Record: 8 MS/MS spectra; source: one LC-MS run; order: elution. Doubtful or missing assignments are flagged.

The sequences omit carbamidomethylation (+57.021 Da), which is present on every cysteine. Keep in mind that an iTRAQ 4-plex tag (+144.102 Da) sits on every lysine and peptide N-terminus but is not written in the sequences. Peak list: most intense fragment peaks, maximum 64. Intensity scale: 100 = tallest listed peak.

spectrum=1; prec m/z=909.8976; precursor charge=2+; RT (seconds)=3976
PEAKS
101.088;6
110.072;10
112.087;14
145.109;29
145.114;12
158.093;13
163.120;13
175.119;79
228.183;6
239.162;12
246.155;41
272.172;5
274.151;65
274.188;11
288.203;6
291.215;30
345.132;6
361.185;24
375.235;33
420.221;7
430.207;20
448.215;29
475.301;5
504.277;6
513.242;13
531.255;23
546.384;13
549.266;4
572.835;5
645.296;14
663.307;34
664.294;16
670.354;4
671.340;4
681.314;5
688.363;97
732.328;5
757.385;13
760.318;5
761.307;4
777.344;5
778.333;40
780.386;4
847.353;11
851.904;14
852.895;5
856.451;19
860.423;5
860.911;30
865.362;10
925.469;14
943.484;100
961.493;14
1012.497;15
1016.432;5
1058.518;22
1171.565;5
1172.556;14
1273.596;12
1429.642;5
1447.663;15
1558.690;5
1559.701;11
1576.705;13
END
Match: ESSTNN(+0.98)S(+79.97)VSPSESLR [90%]
Protein: Transducin-like enhancer protein 3 (Tle3, Q08122)
Labelled peaks: 112.087 imm(R-NH3); 145.109 whole tag; 158.093 y1-NH3; 175.119 y1; 246.155 a1; 274.151 b1; 288.203 y2; 361.185 b2; 375.235 y3; 420.221 a3; 430.207 b3-H2O; 448.215 b3; 504.277 y4; 531.255 b4-H2O; 549.266 b4; 645.296 b5-H2O; 663.307 b5; 670.354 y6-H2O; 671.340 y6-NH3; 688.363 y6; 757.385 y7-H2O; 760.318 b6-H2O; 761.307 b6-NH3; 778.333 b6; 847.353 b7-H3PO4; 856.451 y8-H2O; 860.911 precursor-H3PO4^2; 943.484 y9-H3PO4; 1058.518 y10-H3PO4; 1172.556 y11-H3PO4; 1273.596 y12-H3PO4; 1447.663 y14-H3PO4

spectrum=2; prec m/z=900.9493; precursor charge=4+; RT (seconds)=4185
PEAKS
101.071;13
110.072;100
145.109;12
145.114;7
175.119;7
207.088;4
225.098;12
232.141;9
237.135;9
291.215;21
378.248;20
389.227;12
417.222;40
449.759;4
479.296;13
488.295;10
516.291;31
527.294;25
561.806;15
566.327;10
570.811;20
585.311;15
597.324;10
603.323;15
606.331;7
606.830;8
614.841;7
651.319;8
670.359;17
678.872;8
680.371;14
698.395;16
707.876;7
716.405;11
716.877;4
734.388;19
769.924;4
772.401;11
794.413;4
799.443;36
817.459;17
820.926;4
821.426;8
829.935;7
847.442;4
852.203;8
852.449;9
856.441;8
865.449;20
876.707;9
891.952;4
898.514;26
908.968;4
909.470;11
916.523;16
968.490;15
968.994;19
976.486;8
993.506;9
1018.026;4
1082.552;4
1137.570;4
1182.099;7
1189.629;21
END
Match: SGQVSLTVHSAQQVHSAPERS(+79.97)PVQANNSTSK at M+1 [95%]
Labelled peaks: 101.071 imm(Q); 110.072 imm(H); 145.109 whole tag; 207.088 int(HS-H2O); 225.098 int(HS); 232.141 b1; 237.135 int(VH); 291.215 y1; 378.248 y2; 389.227 a3; 417.222 b3; 479.296 y3; 488.295 a4; 516.291 b4; 527.294 b9^2; 561.806 b10-H2O^2; 566.327 y4; 570.811 b10^2; 585.311 b5-H2O; 597.324 b11-H2O^2; 603.323 b5; 606.331 b11^2; 606.830 b11^2+i; 670.359 b12^2; 680.371 y5; 698.395 b6-H2O; 707.876 y12-H3PO4^2; 716.405 b6; 734.388 b13^2; 772.401 y13-H3PO4^2; 794.413 y6; 799.443 b7-H2O; 817.459 b7; 820.926 y14-H3PO4^2; 821.426 y14-H3PO4^2+i; 847.442 y7-H2O; 852.449 b15^2; 856.441 y15-H3PO4^2; 865.449 y7; 898.514 b8-H2O; 916.523 b8; 968.490 y17-H3PO4^2; 968.994 y17-H3PO4^2+i; 976.486 y8-NH3; 993.506 y8; 1018.026 y18-H3PO4^2; 1189.629 y10

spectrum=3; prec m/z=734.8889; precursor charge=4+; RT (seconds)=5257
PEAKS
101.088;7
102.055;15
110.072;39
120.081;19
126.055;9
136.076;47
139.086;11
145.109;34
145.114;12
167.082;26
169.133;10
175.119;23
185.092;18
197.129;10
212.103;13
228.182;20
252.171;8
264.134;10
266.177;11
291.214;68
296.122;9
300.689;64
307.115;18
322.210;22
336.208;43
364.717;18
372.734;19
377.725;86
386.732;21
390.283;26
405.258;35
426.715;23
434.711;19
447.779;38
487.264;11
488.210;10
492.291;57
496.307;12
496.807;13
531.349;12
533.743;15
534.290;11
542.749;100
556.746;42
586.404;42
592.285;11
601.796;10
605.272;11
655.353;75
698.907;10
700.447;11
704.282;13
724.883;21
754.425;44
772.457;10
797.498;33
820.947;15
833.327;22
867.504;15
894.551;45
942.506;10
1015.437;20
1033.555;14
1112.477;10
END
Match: KNS(+79.97)ATPSELNEKQELVYSNK at M+1 [90%]; else KNS(+79.97)ATPSELN(+0.98)EKQELVYSNK [5%]
A deamidated peptide is hard to tell from a heavier isotope of the unmodified one.
Protein: Optineurin (Optn, Q8K3K8)
Labelled peaks under the best match: 102.055 imm(E); 136.076 imm(Y); 145.109 whole tag; 266.177 b2^2; 291.214 y1; 300.689 b3-H3PO4^2; 336.208 b4-H3PO4^2; 386.732 b5-H3PO4^2; 405.258 y2; 426.715 b5-H2O^2; 492.291 y3; 531.349 b2; 592.285 b8^2; 655.353 y4; 698.907 y9^2; 754.425 y5; 772.457 b5-H3PO4; 867.504 y6; 1033.555 y15^2

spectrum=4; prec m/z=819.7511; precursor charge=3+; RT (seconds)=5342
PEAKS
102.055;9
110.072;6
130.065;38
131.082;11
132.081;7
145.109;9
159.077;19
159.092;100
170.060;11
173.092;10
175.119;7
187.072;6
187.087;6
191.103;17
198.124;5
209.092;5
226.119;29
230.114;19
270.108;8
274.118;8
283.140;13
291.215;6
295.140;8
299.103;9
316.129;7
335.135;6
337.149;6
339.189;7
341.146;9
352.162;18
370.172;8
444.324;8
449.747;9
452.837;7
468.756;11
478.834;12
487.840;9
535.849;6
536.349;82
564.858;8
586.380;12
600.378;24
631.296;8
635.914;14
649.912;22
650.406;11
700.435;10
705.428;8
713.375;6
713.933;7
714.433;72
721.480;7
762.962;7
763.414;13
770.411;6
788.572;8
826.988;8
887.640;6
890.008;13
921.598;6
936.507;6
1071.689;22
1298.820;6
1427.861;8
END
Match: VKKVSN(+0.98)GAVEPQGS(+79.97)WEGTA [40%]
Labelled peaks: 102.055 imm(E); 131.082 int(GT-CO); 145.109 whole tag; 159.077 int(GT); 159.092 imm(W); 173.092 y2-H2O; 187.072 int(EG); 191.103 y2; 198.124 int(PQ-CO); 226.119 int(PQ); 230.114 y3-H2O; 283.140 int(PQG); 316.129 int(WE); 444.324 b4^2; 478.834 b5-H2O^2; 487.840 b5^2; 536.349 b6-H2O^2; 564.858 b7-H2O^2; 600.378 b8-H2O^2; 649.912 b9-H2O^2; 650.406 b9-NH3^2; 714.433 b10-H2O^2; 762.962 b11-H2O^2; 788.572 b3; 826.988 b12-H2O^2; 887.640 b4; 1071.689 b6-H2O; 1298.820 b9-H2O; 1427.861 b10-H2O

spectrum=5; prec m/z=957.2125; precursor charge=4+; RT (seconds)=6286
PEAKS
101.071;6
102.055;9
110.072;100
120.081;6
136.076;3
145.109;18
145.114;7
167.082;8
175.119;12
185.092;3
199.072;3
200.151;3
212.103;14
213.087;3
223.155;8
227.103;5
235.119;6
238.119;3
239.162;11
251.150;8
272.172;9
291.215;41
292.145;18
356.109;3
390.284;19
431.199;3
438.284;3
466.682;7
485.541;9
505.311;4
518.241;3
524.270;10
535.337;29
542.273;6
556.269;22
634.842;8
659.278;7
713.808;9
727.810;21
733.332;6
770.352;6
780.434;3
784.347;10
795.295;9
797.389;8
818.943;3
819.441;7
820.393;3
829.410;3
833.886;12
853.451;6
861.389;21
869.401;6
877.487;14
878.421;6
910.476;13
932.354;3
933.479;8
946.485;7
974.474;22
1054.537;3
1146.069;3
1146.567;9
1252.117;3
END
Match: M(+15.99)PETNQLHLPNPSSQADS(+79.97)PSSEKSPGSTPFK at M+2 [80%]; else M(+15.99)PETNQLHLPNPSSQADSPSSEKS(+79.97)PGSTPFK at M+2 [10%]
The peaks do not settle the modification site.
Protein: LIM and calponin homology domains-containing protein 1 (Limch1, Q3UH68)
Labelled peaks under the best match: 101.071 imm(Q); 102.055 imm(E); 110.072 imm(H); 120.081 imm(F); 145.109 whole tag; 167.082 int(PS-H2O); 185.092 int(PS); 212.103 int(PN); 223.155 int(LH-CO); 227.103 int(PE); 251.150 int(LH); 291.215 y1; 292.145 b1; 438.284 y2; 518.241 b3; 535.337 y3; 556.269 b8^2; 733.332 b5; 780.434 y6; 797.389 b6-CH4SO; 818.943 y13^2; 819.441 y13^2+i; 853.451 y14-H3PO4^2; 861.389 b6; 877.487 y7; 910.476 b7-CH4SO; 946.485 y16-H3PO4^2; 974.474 b7; 1146.069 y20-H3PO4^2; 1146.567 y20-H3PO4^2+i

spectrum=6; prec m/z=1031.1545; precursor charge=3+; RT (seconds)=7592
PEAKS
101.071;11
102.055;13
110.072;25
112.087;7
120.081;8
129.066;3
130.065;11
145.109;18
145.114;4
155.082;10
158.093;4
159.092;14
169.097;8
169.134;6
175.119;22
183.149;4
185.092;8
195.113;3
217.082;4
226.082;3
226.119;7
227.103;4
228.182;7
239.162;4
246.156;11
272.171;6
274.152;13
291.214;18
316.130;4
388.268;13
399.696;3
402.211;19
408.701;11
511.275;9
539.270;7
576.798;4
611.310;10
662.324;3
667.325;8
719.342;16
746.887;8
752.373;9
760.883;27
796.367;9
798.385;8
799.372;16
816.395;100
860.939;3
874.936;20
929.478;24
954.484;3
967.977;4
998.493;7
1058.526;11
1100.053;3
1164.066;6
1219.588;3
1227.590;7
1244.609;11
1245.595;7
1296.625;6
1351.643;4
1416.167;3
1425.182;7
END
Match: EQHQESLRS(+79.97)LGEVEWELPGSGSQQR at M+1 [90%]; else EQHQES(+79.97)LRSLGEVEWELPGSGSQQR at M+1 [10%]
The peaks do not settle the modification site.
Protein: Nestin (Nes, Q6P5H2)
Labelled peaks under the best match: 101.071 imm(Q); 102.055 imm(E); 110.072 imm(H); 112.087 imm(R-NH3); 145.109 whole tag; 155.082 int(PG); 158.093 y1-NH3; 159.092 imm(W); 175.119 y1; 217.082 int(ES); 246.156 a1; 274.152 b1; 316.130 int(EW); 399.696 y8-H2O^2; 402.211 b2; 408.701 y8^2; 511.275 a3; 539.270 b3; 576.798 b8^2; 611.310 b9-H3PO4^2; 662.324 y6; 667.325 b4; 719.342 y7; 760.883 b12-H3PO4^2; 796.367 b5; 798.385 y8-H2O; 799.372 y8-NH3; 816.395 y8; 874.936 b14-H3PO4^2; 929.478 y9; 967.977 b15-H3PO4^2; 1058.526 y10; 1227.590 y11-NH3; 1244.609 y11

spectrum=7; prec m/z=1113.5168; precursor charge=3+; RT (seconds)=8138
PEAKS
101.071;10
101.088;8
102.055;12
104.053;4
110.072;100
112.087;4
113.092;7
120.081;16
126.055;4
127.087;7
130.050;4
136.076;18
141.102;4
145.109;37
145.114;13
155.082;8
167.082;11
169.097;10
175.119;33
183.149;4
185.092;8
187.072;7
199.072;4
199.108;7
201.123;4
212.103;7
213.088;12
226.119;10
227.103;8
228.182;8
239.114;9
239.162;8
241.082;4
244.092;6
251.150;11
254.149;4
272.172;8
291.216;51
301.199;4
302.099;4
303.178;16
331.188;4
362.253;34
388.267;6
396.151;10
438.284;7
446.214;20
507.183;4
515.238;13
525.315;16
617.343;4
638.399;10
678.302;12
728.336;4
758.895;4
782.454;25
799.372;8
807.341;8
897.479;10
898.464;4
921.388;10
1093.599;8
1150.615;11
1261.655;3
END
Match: WDS(+79.97)YENMSADGEVLHTQGPVDGSLYAK at M+1 [98%]
Protein: Tensin-3 (Tns3, Q5SSZ5)
Labelled peaks: 101.071 imm(Q); 102.055 imm(E); 104.053 imm(M); 110.072 imm(H); 127.087 int(GP-CO); 136.076 imm(Y); 145.109 whole tag; 155.082 int(GP); 187.072 int(AD); 201.123 int(SL); 239.114 int(HT); 244.092 int(EN); 251.150 int(LH); 254.149 int(GPV); 291.216 y1; 302.099 int(DGE); 331.188 b1; 362.253 y2; 446.214 b2; 515.238 b3-H3PO4; 525.315 y3; 638.399 y4; 678.302 b4-H3PO4; 758.895 y13^2; 782.454 y6; 807.341 b5-H3PO4; 897.479 y7; 921.388 b6-H3PO4; 1093.599 y9; 1150.615 y10; 1261.655 y11-NH3

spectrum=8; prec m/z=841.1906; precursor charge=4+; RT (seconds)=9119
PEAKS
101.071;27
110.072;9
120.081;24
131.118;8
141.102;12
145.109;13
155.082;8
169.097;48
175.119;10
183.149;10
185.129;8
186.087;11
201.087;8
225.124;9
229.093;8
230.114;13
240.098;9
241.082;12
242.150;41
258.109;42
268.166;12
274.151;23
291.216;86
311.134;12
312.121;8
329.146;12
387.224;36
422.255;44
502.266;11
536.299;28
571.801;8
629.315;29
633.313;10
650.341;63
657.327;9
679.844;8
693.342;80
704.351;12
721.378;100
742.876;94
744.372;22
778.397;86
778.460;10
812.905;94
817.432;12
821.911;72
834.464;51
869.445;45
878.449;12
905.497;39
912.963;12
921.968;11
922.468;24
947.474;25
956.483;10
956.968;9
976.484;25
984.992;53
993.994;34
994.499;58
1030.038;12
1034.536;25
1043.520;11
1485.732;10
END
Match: EVEQNLERDQVASLSSGVIQEALANNMK at M+1 [98%]
Protein: Microtubule-actin cross-linking factor 1, isoforms 1/2/3/4 (Macf1, Q9QXZ0)
Labelled peaks: 101.071 imm(Q); 145.109 whole tag; 185.129 int(AL); 186.087 int(AN); 201.087 int(EA); 229.093 int(NN); 230.114 int(EQ-CO); 240.098 int(EQ-H2O); 242.150 int(IQ); 258.109 int(EQ); 274.151 b1; 291.216 y1; 311.134 int(QEA-H2O); 329.146 int(QEA); 422.255 y2; 502.266 b3; 536.299 y3; 571.801 b8^2; 629.315 b9^2; 633.313 y4-NH3; 650.341 y4; 693.342 b10^2; 704.351 y5-NH3; 721.378 y5; 742.876 b11^2; 744.372 b5; 778.397 b12^2; 812.905 b13-H2O^2; 817.432 y6-NH3; 821.911 b13^2; 834.464 y6; 869.445 b14-H2O^2; 878.449 b14^2; 905.497 y7; 912.963 b15-H2O^2; 921.968 b15^2; 922.468 b15^2+i; 956.483 b16-H2O^2; 956.968 b16-NH3^2; 984.992 b17-H2O^2; 993.994 b17^2; 994.499 b17^2+i; 1034.536 y8; 1043.520 b18^2

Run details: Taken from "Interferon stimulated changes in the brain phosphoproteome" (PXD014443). The sample originates from Mus musculus. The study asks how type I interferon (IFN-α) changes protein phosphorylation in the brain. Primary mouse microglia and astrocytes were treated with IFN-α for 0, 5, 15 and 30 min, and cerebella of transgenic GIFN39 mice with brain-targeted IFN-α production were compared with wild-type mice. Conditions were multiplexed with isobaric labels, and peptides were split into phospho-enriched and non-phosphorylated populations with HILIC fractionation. Conditions of this sample: material: primary astrocytes; extract: singly phosphorylated peptides; fraction: 2. Cleaved with trypsin. Tandem mass spectra were obtained on Q Exactive.